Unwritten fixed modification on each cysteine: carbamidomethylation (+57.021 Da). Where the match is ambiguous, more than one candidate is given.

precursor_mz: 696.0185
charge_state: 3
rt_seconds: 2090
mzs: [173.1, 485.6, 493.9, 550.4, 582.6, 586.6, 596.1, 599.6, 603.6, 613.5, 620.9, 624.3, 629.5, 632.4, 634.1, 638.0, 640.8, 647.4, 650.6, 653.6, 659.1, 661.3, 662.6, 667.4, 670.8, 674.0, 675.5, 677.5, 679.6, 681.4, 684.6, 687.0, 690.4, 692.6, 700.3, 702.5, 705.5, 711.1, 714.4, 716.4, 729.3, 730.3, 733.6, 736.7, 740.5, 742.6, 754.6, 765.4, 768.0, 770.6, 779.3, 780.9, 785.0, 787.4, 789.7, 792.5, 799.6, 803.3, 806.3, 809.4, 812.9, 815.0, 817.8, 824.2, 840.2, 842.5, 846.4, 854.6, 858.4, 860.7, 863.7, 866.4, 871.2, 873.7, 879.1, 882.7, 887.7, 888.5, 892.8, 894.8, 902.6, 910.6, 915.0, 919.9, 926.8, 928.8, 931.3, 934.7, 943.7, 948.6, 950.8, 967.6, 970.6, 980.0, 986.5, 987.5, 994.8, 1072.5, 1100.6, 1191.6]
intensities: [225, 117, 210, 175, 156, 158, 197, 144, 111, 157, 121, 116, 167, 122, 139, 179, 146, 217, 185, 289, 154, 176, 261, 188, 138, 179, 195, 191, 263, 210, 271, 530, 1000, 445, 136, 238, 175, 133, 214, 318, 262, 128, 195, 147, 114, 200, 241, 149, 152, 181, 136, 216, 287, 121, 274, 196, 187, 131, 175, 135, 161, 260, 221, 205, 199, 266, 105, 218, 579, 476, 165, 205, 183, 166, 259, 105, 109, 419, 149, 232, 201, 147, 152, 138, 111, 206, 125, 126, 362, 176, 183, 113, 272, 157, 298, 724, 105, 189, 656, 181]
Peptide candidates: {"TVETRDGEVIKESTQEHK": "secure, 99%"}
PTMs: none | Formula: C86H144N26O34 | Calculated mass: 2085.0338 Da | Precursor mass error: -0.1 ppm | Explained intensity: 30% | Backbone bonds with an ion: 9 of 17 | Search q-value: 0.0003 | From protein: Glial fibrillary acidic protein (GFAP, A0A6J0U1G0) | Position in protein: 426-443 | Species: Pogona vitticeps | Order not fixed by the main ion series: T1-V2, T4-D6, G7-E8, S13-H17
Assignments: y6 = 729.3; y7 = 858.4; y8 = 986.5; y9++ = 550.4; y12++ = 692.6; y15++ = 879.1; y16++ = 943.7; b6 = 702.5; b8 = 888.5; b9 = 987.5; b10 = 1100.6; b12++ = 679.6; b17++ = 970.6; y5-H2O = 624.3; a2 = 173.1; p-H2O+++ = 690.4; y6 isotope = 730.3

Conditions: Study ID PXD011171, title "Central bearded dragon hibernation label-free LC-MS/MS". Organism: Pogona vitticeps. Enzyme: trypsin. For these measurements the instrument was Orbitrap Fusion Lumos. Low-resolution MS/MS; allow 0.5 m/z on fragment masses.